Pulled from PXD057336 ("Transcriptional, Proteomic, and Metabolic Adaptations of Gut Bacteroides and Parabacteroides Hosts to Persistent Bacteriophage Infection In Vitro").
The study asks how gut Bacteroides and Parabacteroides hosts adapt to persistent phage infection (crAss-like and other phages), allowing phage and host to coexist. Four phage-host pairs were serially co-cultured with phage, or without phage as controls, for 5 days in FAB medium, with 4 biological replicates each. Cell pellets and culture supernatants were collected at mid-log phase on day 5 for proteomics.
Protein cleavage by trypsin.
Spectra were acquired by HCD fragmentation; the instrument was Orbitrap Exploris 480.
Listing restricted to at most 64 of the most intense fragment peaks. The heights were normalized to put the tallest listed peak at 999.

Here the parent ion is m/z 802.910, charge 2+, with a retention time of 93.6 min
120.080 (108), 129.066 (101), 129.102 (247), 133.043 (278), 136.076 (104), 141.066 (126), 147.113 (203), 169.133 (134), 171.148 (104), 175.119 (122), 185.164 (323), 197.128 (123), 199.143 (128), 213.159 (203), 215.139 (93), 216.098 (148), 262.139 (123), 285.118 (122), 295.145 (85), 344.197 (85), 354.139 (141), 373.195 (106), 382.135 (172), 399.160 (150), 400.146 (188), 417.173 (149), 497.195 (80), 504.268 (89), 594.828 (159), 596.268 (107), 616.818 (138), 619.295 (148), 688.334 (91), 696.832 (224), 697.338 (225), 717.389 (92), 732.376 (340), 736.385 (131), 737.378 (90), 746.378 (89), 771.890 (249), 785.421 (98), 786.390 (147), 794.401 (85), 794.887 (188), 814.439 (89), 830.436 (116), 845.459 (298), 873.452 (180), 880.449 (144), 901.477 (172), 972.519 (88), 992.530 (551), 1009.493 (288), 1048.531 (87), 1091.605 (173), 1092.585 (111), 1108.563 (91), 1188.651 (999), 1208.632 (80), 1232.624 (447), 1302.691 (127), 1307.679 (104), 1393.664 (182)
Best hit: AGSSNPVFILDEIDK (0.99)
Modifications: none
Elemental formula: C71H113N17O25
Calculated monoisotopic mass: 1603.8094 Da
Share of listed intensity explained: 48%
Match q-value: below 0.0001
Precursor neutral mass: 1603.805 Da
Stretches of unproven order: A1-G2, E12-I13
Peak annotations: {"120.080": "immonium F", "129.066": "b2", "129.102": "y1-H2O", "147.113": "y1", "169.133": "internal PV-CO", "197.128": "internal PV", "216.098": "b3", "262.139": "y2", "285.118": "b4-H2O", "344.197": "internal PVF", "399.160": "b5-H2O", "400.146": "b5-NH3", "417.173": "b5", "497.195": "b6-NH3", "504.268": "y4", "594.828": "y10^2", "596.268": "b7-NH3", "619.295": "y5", "732.376": "y6", "794.401": "precursor-NH3^2", "845.459": "y7", "873.452": "b9", "992.530": "y8", "1091.605": "y9", "1188.651": "y10", "1302.691": "y11"}